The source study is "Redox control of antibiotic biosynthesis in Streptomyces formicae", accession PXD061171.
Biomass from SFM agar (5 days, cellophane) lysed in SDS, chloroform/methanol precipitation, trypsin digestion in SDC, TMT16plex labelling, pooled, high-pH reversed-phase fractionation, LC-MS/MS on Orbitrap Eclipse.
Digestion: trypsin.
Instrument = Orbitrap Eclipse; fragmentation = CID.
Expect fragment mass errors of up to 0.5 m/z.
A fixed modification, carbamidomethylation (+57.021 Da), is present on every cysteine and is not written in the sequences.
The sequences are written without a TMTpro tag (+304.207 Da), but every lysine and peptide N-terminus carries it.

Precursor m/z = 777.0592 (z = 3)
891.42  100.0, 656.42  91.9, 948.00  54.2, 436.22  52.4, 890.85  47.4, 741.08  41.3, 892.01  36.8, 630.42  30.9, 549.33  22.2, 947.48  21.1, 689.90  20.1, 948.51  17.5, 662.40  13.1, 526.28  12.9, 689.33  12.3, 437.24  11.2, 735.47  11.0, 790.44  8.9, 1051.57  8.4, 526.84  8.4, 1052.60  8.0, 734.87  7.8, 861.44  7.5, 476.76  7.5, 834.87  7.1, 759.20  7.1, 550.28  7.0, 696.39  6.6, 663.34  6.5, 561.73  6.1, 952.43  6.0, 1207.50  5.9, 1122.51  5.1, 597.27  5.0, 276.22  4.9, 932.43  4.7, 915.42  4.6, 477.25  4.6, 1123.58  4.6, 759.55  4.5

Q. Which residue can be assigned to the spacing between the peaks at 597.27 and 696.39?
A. With a residue mass of 99.07, valine (V) matches the gap of 99.12.

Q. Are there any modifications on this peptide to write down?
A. No reportable modification.

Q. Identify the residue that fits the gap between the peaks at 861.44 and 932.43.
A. The gap amounts to 70.99; the matching residue is alanine (A) at residue mass 71.04.

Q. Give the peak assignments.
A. 276.22 y2 +TR, 436.22 y3 +C, 549.33 y4 +L, 662.40 y5 +L, 790.44 y6 +Q, 861.44 y7 +A, 932.43 y8 +A, 1207.50 y10 +DC, 689.33 y12²⁺ +VA, 597.27 b2 +YE, 696.39 b3 +V, 952.43 b5 +QQ, 476.76 b5²⁺, 1051.57 b6 +V, 526.28 b6²⁺, 1122.51 b7 +A, 734.87 b10²⁺ +DCA, 891.42 b13²⁺ +AQL, 947.48 b14²⁺ +L, 915.42 y8-NH3, 437.24 y3 13C, 550.28 y4 13C, 663.34 y5 13C, 1123.58 b7 13C

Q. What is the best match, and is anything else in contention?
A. YEVQQVADCAAQLLCTR 99%

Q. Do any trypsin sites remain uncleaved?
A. Zero.

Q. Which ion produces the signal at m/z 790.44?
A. The ion y6 accounts for m/z 790.44: the last 6 residues (QLLCTR), charge 1+.

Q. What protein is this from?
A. Transcriptional regulator XdhR, TetR family (KY5_0468, A0A291Q1X3), residues 67 to 83.

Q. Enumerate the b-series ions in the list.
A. b2, b3, b5, b6, b7, b10, b13 and b14.